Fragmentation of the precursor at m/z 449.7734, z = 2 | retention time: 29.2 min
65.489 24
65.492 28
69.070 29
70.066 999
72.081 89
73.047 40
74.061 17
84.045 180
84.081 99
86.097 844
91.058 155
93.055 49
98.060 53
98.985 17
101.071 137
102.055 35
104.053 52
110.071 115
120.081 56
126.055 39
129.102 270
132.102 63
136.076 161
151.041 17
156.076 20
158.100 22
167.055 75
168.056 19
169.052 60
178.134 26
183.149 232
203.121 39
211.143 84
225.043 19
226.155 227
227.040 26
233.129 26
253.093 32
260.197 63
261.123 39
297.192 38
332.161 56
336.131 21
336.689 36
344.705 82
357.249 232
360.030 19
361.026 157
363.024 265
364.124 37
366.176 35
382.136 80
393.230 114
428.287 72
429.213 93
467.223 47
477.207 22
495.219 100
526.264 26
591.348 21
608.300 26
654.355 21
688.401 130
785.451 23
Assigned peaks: [(132.102, "y1"), (260.197, "y2"), (357.249, "y3"), (428.287, "y4"), (591.348, "y5"), (688.401, "y6"), (344.705, "y6(2+)"), (785.451, "y7"), (393.230, "y7(2+)"), (211.143, "b2"), (183.149, "a2"), (226.155, "PK internal"), (233.129, "PY-28 internal"), (261.123, "PY internal"), (297.192, "APK internal"), (332.161, "PYA internal"), (429.213, "PPYA internal"), (526.264, "PPYAP internal"), (654.355, "PPYAPK internal"), (70.066, "imm. P"), (84.081, "imm. K-17"), (86.097, "imm. L/I"), (136.076, "imm. Y")]
Possible peptides:
* LPPYAPKL (confident, 99%)
Modifications: none
Precursor mass error: -0.2 ppm
Intensity explained: 59%
Protein's organism: Homo sapiens

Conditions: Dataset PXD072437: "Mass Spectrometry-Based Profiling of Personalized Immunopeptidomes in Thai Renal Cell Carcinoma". The biological source of the sample is Homo sapiens. Sample conditions: material: kidney tumour tissue; clinical group: renal cell carcinoma; extract: HLA class I immunopeptides (W6/32 immunoprecipitation); fraction: 3. Prep note: protease digestion skipped. MS instrument: Q Exactive HF.